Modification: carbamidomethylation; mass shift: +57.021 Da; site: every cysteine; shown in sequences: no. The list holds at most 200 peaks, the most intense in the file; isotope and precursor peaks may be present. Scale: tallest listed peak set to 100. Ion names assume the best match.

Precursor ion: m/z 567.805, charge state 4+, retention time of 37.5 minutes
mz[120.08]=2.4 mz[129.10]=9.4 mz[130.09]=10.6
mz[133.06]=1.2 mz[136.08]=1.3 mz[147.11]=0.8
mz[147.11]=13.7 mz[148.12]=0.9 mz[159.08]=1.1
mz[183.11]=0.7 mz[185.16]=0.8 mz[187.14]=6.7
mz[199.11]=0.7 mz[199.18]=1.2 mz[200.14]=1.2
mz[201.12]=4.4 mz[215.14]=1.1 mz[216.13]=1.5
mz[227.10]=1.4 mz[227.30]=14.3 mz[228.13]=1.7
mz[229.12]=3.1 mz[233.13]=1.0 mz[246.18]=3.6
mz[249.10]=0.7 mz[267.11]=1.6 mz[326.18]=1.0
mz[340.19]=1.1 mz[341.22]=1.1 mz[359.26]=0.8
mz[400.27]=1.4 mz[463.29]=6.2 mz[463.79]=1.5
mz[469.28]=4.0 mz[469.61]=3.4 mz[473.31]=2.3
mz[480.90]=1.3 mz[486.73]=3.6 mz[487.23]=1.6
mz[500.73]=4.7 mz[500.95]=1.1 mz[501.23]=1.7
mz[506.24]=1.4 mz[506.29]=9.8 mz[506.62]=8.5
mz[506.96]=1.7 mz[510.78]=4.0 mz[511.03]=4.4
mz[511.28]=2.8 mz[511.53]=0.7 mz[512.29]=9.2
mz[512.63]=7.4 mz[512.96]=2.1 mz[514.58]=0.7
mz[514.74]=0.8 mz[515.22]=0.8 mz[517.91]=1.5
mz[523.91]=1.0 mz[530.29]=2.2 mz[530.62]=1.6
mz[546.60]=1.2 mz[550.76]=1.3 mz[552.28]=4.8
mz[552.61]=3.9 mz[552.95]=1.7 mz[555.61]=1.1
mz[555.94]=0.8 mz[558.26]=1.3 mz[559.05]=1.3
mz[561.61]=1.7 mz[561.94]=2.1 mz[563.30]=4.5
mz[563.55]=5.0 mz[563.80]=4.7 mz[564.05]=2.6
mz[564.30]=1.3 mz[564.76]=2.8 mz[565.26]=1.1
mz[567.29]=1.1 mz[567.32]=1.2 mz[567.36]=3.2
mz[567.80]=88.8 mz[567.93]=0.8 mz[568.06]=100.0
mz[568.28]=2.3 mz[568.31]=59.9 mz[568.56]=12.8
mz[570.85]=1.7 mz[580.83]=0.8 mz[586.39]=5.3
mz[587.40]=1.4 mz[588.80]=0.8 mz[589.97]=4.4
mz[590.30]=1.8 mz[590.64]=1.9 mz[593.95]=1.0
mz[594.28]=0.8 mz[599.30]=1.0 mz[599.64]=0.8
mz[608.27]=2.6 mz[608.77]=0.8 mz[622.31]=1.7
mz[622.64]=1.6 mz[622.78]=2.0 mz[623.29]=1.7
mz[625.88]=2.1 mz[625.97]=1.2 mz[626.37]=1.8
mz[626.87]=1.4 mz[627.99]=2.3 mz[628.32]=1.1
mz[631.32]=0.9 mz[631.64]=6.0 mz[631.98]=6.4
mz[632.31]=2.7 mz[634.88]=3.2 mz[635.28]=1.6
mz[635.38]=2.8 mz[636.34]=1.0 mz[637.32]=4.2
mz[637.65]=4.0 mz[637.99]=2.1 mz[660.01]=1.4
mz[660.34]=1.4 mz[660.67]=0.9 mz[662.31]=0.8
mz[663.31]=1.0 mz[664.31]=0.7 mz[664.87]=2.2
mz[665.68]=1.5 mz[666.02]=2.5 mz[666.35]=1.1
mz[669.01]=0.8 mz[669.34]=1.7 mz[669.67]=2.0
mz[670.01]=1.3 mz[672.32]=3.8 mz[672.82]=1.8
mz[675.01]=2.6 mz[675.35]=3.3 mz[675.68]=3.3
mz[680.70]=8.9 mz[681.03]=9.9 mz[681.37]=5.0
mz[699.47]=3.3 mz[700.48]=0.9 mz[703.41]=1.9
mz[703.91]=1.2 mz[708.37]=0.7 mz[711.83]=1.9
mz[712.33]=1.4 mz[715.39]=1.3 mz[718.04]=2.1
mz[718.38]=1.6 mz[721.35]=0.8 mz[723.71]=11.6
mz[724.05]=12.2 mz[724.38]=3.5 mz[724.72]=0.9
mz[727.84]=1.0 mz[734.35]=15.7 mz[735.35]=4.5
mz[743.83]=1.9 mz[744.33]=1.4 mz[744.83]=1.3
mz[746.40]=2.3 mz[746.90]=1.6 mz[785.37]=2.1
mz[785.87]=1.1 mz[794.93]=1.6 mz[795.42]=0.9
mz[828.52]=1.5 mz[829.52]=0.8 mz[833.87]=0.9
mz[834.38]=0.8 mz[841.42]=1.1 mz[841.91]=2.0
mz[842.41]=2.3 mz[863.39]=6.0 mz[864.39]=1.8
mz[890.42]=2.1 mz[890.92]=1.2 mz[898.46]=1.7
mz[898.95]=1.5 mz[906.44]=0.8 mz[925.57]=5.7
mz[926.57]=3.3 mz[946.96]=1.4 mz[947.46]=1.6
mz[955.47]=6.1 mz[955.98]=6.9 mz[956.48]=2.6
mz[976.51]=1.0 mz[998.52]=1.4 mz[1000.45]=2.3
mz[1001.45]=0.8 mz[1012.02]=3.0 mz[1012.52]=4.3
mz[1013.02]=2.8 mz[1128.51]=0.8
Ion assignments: [(147.11, "y1"), (246.18, "y2"), (359.26, "y3"), (473.31, "y4"), (586.39, "y5"), (699.47, "y6"), (828.52, "y7"), (925.57, "y8"), (463.29, "y8^2"), (570.85, "y10^2"), (634.88, "y11^2"), (703.41, "y12^2"), (469.28, "y12^3"), (512.29, "y13^3"), (680.70, "y17^3"), (510.78, "y17^4"), (723.71, "y18^3"), (229.12, "b2"), (734.35, "b6"), (863.39, "b7"), (1000.45, "b8"), (500.73, "b8^2"), (1128.51, "b9"), (564.76, "b9^2"), (608.27, "b10^2"), (672.32, "b11^2"), (480.90, "b12^3"), (785.37, "b13^2"), (523.91, "b13^3"), (841.91, "b14^2"), (561.61, "b14^3"), (898.46, "b15^2"), (599.30, "b15^3"), (955.47, "b16^2"), (637.32, "b16^3"), (1012.02, "b17^2"), (675.01, "b17^3"), (129.10, "y1-H2O"), (130.09, "y1-NH3"), (625.88, "y11-H2O^2"), (663.31, "b11-H2O^2"), (946.96, "b16-NH3^2"), (201.12, "a2"), (563.30, "parent-H2O^4"), (563.55, "parent-NH3^4"), (567.80, "parent^4"), (199.11, "internal PE-CO"), (200.14, "internal LN-CO"), (216.13, "internal SK"), (227.10, "internal PE"), (228.13, "internal LN"), (249.10, "internal EH-H2O"), (267.11, "internal EH"), (340.19, "internal PEI"), (341.22, "internal ILN"), (506.24, "internal SRFD"), (120.08, "immonium F"), (148.12, "y1 13C"), (463.79, "y8^2 13C"), (469.61, "y12^3 13C"), (501.23, "b8^2 13C"), (511.03, "y17^4 13C"), (511.28, "y17^4 13C2"), (511.53, "y17^4 13C3"), (512.63, "y13^3 13C"), (512.96, "y13^3 13C2"), (561.94, "b14^3 13C"), (563.80, "parent-NH3^4 13C"), (564.05, "parent-NH3^4 13C2"), (564.30, "parent-NH3^4 13C3"), (565.26, "b9^2 13C"), (568.06, "parent^4 13C"), (568.31, "parent^4 13C2"), (568.56, "parent^4 13C3"), (587.40, "y5 13C"), (599.64, "b15^3 13C"), (608.77, "b10^2 13C"), (626.37, "y11-H2O^2 13C"), (626.87, "y11-H2O^2 13C2"), (635.38, "y11^2 13C"), (637.65, "b16^3 13C"), (637.99, "b16^3 13C2"), (672.82, "b11^2 13C"), (675.35, "b17^3 13C"), (675.68, "b17^3 13C2"), (681.03, "y17^3 13C"), (681.37, "y17^3 13C2"), (700.48, "y6 13C"), (703.91, "y12^2 13C"), (724.05, "y18^3 13C"), (724.38, "y18^3 13C2"), (724.72, "y18^3 13C3"), (735.35, "b6 13C"), (785.87, "b13^2 13C"), (829.52, "y7 13C"), (842.41, "b14^2 13C"), (864.39, "b7 13C"), (898.95, "b15^2 13C"), (926.57, "y8 13C"), (947.46, "b16-NH3^2 13C"), (955.98, "b16^2 13C"), (956.48, "b16^2 13C2"), (1001.45, "b8 13C"), (1012.52, "b17^2 13C"), (1013.02, "b17^2 13C2")]
Best match: VESRFDEHQSKPEILNLVK
Match probability: 0.99
Runners-up: -
Chemical formula: C100H162N28O32
Theoretical neutral mass: 2267.1910 Da
Intensity explained: 77%
Measured neutral mass: 2267.191 Da

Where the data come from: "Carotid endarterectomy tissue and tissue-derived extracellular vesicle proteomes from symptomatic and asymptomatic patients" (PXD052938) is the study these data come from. Sample from Homo sapiens. The protease used was trypsin. Tandem mass spectra were obtained on Orbitrap Exploris 480 by means of HCD fragmentation.